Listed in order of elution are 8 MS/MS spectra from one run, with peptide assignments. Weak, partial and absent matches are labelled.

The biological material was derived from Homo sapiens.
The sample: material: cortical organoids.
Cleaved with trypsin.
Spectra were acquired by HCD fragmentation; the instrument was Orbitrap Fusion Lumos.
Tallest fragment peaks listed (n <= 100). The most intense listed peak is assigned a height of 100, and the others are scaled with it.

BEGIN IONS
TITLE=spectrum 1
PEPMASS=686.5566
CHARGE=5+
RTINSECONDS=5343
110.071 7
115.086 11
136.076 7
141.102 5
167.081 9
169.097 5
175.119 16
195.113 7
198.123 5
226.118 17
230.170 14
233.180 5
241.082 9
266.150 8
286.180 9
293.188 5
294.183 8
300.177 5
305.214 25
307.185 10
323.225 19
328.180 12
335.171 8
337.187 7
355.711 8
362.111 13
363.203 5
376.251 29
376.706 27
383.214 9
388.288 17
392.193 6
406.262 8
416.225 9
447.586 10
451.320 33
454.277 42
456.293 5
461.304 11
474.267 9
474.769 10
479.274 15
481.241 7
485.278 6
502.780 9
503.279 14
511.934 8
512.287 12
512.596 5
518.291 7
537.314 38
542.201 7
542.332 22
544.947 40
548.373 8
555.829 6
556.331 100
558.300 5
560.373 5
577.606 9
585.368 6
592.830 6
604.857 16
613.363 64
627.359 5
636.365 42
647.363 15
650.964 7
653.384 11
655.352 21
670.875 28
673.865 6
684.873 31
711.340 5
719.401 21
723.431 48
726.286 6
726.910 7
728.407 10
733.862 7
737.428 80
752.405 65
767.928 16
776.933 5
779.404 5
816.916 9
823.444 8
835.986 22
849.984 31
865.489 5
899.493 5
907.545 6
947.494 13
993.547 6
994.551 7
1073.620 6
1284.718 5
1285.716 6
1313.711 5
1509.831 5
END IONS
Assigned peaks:
175.119	y1
266.150	int(PPA)
305.214	intact tag
362.111	int(PPS(ph))
363.203	int(PPAP)
376.251	b1
454.277	y8^2
537.314	y10-98^2
556.331	b9^2
577.606	y15^3
604.857	b10^2
636.365	y12-98^2
653.384	b11^2
737.428	b13^2
816.916	y15-98^2
849.984	b15^2
907.545	y8
1073.620	y10-98
Top hit: (tmtpro)-AATAARPPAPPPAPQPPS(ph)PTPS(ph)PPRPTLAR
Confidence: 85%
Lower-ranked matches: (tmtpro)-AATAARPPAPPPAPQPPSPT(ph)PS(ph)PPRPTLAR, 5%
Formula: C141[13C]7H241N41[15N]2O46P2; Precursor mass error: -0.7 ppm; From protein: Proline-rich AKT1 substrate 1 (AKT1S1, Q96B36); Order not fixed by the main ion series: A2-A9, P12-A13, P14-Q15, P16-S22, P23-A29

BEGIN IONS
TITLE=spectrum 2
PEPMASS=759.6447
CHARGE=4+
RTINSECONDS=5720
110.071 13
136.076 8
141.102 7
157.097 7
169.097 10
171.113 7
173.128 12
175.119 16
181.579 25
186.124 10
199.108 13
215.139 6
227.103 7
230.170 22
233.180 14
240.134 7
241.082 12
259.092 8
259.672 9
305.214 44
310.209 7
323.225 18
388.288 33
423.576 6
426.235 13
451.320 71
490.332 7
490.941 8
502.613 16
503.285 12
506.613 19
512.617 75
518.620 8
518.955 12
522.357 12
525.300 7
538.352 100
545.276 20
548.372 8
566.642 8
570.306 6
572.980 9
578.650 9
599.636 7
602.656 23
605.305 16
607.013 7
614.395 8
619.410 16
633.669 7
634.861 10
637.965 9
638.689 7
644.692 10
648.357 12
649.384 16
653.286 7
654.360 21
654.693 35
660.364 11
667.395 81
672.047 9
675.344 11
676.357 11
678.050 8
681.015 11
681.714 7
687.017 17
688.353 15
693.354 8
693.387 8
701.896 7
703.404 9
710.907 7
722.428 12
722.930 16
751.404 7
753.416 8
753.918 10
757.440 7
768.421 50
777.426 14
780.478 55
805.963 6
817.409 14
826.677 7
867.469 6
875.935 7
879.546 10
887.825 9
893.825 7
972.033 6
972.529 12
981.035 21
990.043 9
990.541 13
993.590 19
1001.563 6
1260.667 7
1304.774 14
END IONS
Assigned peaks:
259.672	b2^2
305.214	intact tag
426.235	int(PTIN)
451.320	y1
525.300	int(PTINV)
538.352	y2
614.395	b3-17
634.861	b9-98^2
649.384	y3-18
667.395	y3
780.478	y4
817.409	b12-98^2
879.546	y5
993.590	y6
1304.774	y9
Top hit: (tmtpro)-GRLPNNS(ph)SRPST(ph)PTINVLESK(tmtpro)
Confidence: 30%
Lower-ranked matches: (tmtpro)-GRLPNNSS(ph)RPST(ph)PTINVLESK(tmtpro), 25%; (tmtpro)-GRLPNNS(ph)SRPS(ph)TPTINVLESK(tmtpro), 15%; (tmtpro)-GRLPNNSS(ph)RPS(ph)TPTINVLESK(tmtpro), 10%

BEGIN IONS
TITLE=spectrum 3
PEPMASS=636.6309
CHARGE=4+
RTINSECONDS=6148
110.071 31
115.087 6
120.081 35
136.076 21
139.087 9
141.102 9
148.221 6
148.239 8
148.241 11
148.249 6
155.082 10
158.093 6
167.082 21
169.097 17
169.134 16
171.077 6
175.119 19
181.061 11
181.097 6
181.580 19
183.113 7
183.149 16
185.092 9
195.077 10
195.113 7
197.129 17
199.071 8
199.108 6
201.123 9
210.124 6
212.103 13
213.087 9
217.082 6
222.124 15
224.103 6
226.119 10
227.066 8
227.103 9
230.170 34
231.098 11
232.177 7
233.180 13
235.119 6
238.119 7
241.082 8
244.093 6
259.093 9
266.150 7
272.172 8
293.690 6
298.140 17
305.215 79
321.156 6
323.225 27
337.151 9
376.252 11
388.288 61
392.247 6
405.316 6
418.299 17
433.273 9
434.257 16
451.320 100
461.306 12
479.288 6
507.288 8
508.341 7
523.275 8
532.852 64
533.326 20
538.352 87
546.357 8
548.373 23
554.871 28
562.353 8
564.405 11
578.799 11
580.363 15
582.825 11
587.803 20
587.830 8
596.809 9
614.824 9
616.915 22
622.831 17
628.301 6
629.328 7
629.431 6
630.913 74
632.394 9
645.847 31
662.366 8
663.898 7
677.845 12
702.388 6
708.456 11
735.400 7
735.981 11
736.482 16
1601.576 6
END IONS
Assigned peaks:
305.215	intact tag
434.257	b1
451.320	y1
532.852	b4^2
533.326	b2
538.352	y2
629.431	int(VK(tmtpro)P)
630.913	b6^2
632.394	b3
708.456	y4
735.981	b8^2
736.482	b8^2 13C
Top hit: (tmtpro)-EVVK(tmtpro)PVPITS(ph)PAVSK(tmtpro)
Confidence: 80%
Lower-ranked matches: (tmtpro)-EVVK(tmtpro)PVPIT(ph)SPAVSK(tmtpro), 20%
From protein: PDZ and LIM domain protein 5 (PDLIM5, Q96HC4)

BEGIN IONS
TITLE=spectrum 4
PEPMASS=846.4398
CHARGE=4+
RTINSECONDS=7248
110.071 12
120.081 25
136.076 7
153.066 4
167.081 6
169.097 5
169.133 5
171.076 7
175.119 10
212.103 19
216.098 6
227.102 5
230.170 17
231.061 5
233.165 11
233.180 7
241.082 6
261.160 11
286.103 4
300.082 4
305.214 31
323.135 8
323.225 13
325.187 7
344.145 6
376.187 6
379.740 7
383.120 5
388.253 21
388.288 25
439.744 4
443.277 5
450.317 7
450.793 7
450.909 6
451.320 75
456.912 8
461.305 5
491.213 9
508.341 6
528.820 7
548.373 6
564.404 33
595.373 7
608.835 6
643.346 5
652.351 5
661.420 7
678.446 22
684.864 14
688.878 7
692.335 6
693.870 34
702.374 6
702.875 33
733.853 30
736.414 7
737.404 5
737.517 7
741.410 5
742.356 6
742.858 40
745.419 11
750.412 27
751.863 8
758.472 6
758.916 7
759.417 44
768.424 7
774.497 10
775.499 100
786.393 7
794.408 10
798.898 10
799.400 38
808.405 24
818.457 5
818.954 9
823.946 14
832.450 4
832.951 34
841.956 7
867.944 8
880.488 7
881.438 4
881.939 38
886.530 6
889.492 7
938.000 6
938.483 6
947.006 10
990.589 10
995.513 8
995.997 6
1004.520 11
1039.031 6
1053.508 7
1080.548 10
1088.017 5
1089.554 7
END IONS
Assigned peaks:
120.081	immonium F
136.076	immonium Y
212.103	int(PN)
216.098	int(SQ)
231.061	int(DD)
233.165	int(IF-28)
261.160	int(IF)
305.214	intact tag
325.187	int(PNL)
344.145	int(LDD)
376.187	int(FLD)
379.740	y4-17^2
388.253	y4^2
450.793	b2^2
451.320	y1
491.213	int(FLDD)
528.820	b4-98^2
564.404	y2
608.835	b5-98^2
652.351	b6-98^2
661.420	y3-17
678.446	y3
692.335	b6-18^2
702.875	b7-98^2
737.517	b1
742.858	b7-18^2
751.863	b7^2
758.472	y4-17
759.417	b8-98^2
775.499	y4
799.400	b8-18^2
808.405	b8^2
832.951	b9-98^2
881.939	b9^2
886.530	y5-17
889.492	b10-98^2
938.483	b10^2
947.006	b11-98^2
990.589	y6
995.997	b11^2
1004.520	b12-98^2
1053.508	b12^2
1088.017	b13-18^2
Top hit: (tmtpro)-K(tmtpro)YSS(ph)C(cam)STIFLDDSTVSQPNLK(tmtpro)
Confidence: 50%
Lower-ranked matches: (tmtpro)-K(tmtpro)YS(ph)SC(cam)STIFLDDSTVSQPNLK(tmtpro), 45%
From protein: Cyclin-Y (CCNY, Q8ND76)

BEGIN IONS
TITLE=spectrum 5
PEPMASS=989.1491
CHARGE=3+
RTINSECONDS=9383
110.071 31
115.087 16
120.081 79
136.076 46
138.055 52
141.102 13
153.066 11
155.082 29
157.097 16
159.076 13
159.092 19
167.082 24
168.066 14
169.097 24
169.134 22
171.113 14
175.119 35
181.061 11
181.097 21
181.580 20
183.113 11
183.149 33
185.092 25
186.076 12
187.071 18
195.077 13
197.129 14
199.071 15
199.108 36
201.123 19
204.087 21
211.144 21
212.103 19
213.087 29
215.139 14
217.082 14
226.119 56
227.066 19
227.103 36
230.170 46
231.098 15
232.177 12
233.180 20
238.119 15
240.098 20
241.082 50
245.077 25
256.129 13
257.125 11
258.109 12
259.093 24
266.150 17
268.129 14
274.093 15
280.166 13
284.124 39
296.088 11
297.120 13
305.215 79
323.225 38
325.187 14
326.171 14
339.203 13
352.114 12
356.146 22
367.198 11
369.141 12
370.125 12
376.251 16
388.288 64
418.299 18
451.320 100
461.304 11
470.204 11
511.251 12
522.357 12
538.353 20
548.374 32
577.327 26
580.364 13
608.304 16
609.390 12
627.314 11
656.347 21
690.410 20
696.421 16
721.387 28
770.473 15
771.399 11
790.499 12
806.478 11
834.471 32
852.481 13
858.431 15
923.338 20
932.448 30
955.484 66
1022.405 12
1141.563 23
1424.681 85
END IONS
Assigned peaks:
159.092	immonium W
175.119	y1
305.215	intact tag
608.304	b3-98
721.387	b4-98
771.399	y7
834.471	b5-98
858.431	y8
932.448	b5
955.484	y9
1141.563	y10
1424.681	y13
Top hit: (tmtpro)-SM(ox)S(ph)LIPTSPQVPGEWPSPEELGAR
Confidence: 70%
Lower-ranked matches: (tmtpro)-S(ph)M(ox)SLIPTSPQVPGEWPSPEELGAR, 15%
From protein: Protein Smaug homolog 2 (SAMD4B, Q5PRF9)

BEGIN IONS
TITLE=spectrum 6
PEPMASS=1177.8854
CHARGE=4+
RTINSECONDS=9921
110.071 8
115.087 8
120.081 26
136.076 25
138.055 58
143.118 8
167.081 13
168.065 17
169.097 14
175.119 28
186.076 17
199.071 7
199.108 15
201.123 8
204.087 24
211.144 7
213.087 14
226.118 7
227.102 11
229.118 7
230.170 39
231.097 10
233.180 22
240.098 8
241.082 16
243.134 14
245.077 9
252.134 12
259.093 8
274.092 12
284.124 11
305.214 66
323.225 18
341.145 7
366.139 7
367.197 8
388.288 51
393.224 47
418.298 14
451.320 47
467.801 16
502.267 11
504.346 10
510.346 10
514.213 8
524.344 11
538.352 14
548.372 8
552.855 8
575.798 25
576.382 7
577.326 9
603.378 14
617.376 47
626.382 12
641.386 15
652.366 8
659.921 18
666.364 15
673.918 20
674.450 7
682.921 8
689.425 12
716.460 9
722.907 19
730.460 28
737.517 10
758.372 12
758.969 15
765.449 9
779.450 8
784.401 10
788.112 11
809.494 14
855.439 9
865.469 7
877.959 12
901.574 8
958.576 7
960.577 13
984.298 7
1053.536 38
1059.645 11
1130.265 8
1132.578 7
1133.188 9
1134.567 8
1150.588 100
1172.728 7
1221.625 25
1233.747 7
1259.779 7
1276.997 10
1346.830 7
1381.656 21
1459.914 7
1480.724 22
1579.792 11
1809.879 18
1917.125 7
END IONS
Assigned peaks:
120.081	immonium F
136.076	immonium Y
169.097	int(PA)
175.119	y1
199.108	int(PT)
201.123	int(EV-28)
213.087	int(TE-18)
229.118	int(EV)
231.097	int(TE)
243.134	int(EL)
284.124	int(PAD)
305.214	intact tag
367.197	int(APPT)
393.224	y3
467.801	b3-98^2
504.346	int(AK(tmtpro))
514.213	int(PADTE)
524.344	b4-98^2
552.855	b5-98^2
575.798	y10^2
617.376	b6-98^2
666.364	b6^2
673.918	b7-98^2
674.450	int(AAK(tmtpro)V)
689.425	int(NAAK(tmtpro))
722.907	b7^2
730.460	b8-98^2
737.517	b1
758.969	b9-98^2
779.450	b8^2
784.401	y6
809.494	b10-98^2
855.439	y7
958.576	b13-98^2
1053.536	y9
1132.578	y10-18
1150.588	y10
1221.625	y11
1233.747	b6-98
1259.779	b16-98^2
1346.830	b7-98
1381.656	y12
1459.914	b8-98
1480.724	y13
1579.792	y14
1809.879	y16
Top hit: (tmtpro)-K(tmtpro)QS(ph)LGELIGTLNAAK(tmtpro)VPADTEVVC(cam)APPTAYIDFAR
Confidence: 99%
Lower-ranked matches: none in contention
Formula: C189[13C]21H343N46[15N]6O64PS; Precursor mass error: -0.9 ppm; From protein: Triosephosphate isomerase (TPI1, P60174); Order not fixed by the main ion series: Q2-E6, G9-D19, T20-E21, P27-T28, Y30-D32, F33-A34

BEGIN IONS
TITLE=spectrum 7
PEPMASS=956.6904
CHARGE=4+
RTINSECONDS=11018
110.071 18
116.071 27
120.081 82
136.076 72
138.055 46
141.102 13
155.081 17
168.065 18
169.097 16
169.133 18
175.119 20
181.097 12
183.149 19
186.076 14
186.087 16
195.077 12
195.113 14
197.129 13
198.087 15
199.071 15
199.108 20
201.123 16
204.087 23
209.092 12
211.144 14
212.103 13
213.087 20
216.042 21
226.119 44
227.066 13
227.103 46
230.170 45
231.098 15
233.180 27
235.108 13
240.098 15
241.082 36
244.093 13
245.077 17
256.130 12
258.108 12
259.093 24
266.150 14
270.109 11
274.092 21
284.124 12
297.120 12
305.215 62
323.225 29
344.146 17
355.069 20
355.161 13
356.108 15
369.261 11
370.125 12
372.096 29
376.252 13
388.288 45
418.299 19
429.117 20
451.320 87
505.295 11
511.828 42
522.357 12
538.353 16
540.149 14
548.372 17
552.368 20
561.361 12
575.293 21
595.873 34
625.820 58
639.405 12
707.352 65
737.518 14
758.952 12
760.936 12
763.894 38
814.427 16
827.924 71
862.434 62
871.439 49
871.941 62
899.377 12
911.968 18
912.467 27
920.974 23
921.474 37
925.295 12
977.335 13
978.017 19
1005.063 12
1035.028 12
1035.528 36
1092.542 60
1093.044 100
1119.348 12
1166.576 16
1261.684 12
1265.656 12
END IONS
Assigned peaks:
116.071	y1
120.081	immonium F
136.076	immonium Y
216.042	immonium Y(ph)
226.119	y2-18
227.103	y2-17
305.215	intact tag
344.146	int(LDD)
355.161	y3-17
376.252	b1
505.295	b2
625.820	b8^2
707.352	b9^2
763.894	b10^2
827.924	b11^2
862.434	b12-18^2
871.439	b12^2
871.941	b12^2 13C
911.968	b13-18^2
912.467	b13-17^2
920.974	b13^2
921.474	b13^2 13C
1035.028	b15^2
1092.542	b16^2
1093.044	b16^2 13C
Top hit: (tmtpro)-AEERPTFDYLQSVLDDFY(ph)TATEGQYQQQP
Confidence: 50%
Lower-ranked matches: (tmtpro)-AEERPTFDYLQSVLDDFYTATEGQY(ph)QQQP, 35%
From protein: Tyrosine-protein kinase Lyn (LYN, P07948)

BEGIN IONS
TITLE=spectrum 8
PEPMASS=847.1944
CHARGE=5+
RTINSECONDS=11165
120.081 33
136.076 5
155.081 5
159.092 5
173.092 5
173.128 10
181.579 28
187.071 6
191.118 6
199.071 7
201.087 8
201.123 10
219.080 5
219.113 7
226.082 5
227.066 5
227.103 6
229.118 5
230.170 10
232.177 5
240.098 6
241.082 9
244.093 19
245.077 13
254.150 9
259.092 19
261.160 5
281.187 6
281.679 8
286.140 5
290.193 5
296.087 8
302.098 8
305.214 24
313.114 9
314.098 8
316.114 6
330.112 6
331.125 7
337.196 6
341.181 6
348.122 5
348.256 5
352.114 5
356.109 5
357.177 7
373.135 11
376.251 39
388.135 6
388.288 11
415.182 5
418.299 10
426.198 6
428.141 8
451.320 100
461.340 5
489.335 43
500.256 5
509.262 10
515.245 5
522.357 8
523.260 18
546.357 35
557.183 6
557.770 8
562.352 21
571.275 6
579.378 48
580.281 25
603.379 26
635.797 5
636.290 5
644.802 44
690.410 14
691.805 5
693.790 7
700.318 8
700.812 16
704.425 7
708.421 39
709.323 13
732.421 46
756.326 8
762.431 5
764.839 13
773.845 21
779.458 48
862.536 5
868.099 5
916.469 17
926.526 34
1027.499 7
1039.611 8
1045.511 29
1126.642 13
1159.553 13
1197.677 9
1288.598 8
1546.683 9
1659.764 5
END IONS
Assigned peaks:
120.081	immonium F
173.092	int(EA-28)
173.128	int(SL-28)
187.071	int(GE)
191.118	int(FA-28)
201.087	int(EA)
201.123	int(SL)
219.080	int(AM(ox))
219.113	int(FA)
226.082	int(EN-18)
227.066	int(ED-18)
229.118	int(LD)
241.082	int(EE-18)
244.093	int(EN)
245.077	int(ED)
259.092	int(EE)
261.160	int(LF)
281.679	y2-17^2
286.140	int(LGD)
290.193	y2^2
302.098	int(GED)
305.214	intact tag
313.114	int(DQS-18)
316.114	int(DEA)
330.112	int(EAM(ox)-18)
331.125	int(DQS)
348.122	int(EAM(ox))
348.256	a1
357.177	int(LDQ)
373.135	int(ENE)
376.251	b1
388.135	int(EEE)
415.182	int(ELGD)
451.320	y1
461.340	a2
489.335	b2
546.357	b3
562.352	y2-17
579.378	y2
603.379	b4
690.410	y3-18
704.425	a5
708.421	y3
732.421	b5
762.431	y4-17
779.458	y4
916.469	b7-98
926.526	y5
1039.611	y6
1045.511	b8-98
1126.642	y7
1159.553	b9-98
1197.677	y8
1288.598	b10-98
1546.683	b12-98
1659.764	b13-98
Top hit: (tmtpro)-ALGGEDS(ph)ENEEELGDEAM(ox)MALDQSLASLFAEQK(tmtpro)
Confidence: 50%
Lower-ranked matches: (tmtpro)-ALGGEDS(ph)ENEEELGDEAMM(ox)ALDQSLASLFAEQK(tmtpro), 50%
From protein: Myb-binding protein 1A (MYBBP1A, Q9BQG0)